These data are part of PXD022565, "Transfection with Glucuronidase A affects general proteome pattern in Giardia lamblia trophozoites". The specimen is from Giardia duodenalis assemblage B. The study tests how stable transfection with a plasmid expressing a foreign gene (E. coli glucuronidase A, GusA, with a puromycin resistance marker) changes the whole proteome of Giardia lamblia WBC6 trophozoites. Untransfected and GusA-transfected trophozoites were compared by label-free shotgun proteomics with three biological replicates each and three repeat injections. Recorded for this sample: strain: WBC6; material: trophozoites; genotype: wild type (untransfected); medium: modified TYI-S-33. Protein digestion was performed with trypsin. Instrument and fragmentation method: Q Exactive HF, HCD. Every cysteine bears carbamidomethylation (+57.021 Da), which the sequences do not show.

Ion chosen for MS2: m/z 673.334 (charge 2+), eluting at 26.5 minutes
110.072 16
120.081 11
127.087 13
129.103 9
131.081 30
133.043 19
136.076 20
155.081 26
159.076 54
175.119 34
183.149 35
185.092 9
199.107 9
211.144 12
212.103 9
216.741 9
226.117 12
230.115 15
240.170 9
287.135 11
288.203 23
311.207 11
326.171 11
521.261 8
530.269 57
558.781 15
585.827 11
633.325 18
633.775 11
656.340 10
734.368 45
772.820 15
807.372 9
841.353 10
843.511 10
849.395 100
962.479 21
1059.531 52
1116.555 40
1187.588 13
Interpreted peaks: internal GP-CO = 127.087; a2 = 131.081; internal GP = 155.081; b2 = 159.076; y1 = 175.119; internal PI-CO = 183.149; internal PI = 211.144; b3-H2O = 212.103; internal AGP = 226.117; b3 = 230.115; b4 = 287.135; y2 = 288.203; internal PID = 326.171; y9-H2O++ = 521.261; y9++ = 530.269; y10++ = 558.781; y5 = 633.325; y6 = 734.368; y7 = 849.395; y8 = 962.479; y9 = 1059.531; y10 = 1116.555; y11 = 1187.588
Proposed sequence: SAAGPIDTSEELR (confidence 0.99)
PTMs: none
Matched intensity: 77%
Bond coverage: 9 of 12
Protein's organism: Giardia duodenalis
Order not fixed by the main ion series: S1-A2, S9-E11